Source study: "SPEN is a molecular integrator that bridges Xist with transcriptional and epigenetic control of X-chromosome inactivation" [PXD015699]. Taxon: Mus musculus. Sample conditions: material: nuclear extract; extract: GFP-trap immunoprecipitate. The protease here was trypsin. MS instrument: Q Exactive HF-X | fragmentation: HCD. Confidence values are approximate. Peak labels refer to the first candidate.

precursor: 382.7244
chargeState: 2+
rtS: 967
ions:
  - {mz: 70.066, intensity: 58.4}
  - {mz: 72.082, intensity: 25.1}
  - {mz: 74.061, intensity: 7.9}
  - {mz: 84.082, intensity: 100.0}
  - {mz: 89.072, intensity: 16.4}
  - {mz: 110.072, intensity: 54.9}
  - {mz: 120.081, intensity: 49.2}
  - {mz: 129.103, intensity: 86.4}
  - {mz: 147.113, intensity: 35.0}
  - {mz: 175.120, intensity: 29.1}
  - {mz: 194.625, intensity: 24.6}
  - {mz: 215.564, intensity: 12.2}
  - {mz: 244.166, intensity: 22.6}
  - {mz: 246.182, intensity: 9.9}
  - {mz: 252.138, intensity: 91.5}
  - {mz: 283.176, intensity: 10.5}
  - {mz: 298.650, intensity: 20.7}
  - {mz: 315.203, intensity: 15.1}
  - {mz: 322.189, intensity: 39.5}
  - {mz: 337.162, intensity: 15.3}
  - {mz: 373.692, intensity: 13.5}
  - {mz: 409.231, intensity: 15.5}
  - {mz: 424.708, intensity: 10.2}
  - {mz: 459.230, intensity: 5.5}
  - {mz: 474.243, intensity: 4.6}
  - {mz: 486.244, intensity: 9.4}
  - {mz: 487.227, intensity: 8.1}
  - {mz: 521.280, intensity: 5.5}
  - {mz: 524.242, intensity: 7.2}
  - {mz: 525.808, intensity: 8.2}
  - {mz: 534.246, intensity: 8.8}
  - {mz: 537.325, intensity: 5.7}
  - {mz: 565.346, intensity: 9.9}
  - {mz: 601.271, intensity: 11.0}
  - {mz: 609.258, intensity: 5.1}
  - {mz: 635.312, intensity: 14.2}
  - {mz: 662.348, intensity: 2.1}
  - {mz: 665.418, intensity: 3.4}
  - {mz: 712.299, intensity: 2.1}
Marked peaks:
70.066  immonium P
84.082  immonium K-NH3
110.072  immonium H
129.103  y1-H2O
147.113  y1
244.166  y2
252.138  b5-H2O 2+
283.176  y5 2+
315.203  y3
322.189  HIA internal
337.162  b3
521.280  b5
565.346  y5
Possible sequences:
- AQHIAPK | 0.98
Formula: C34H57N11O9; Intensity explained: 62%; Organism: Mus musculus; Neutral mass: 763.434 Da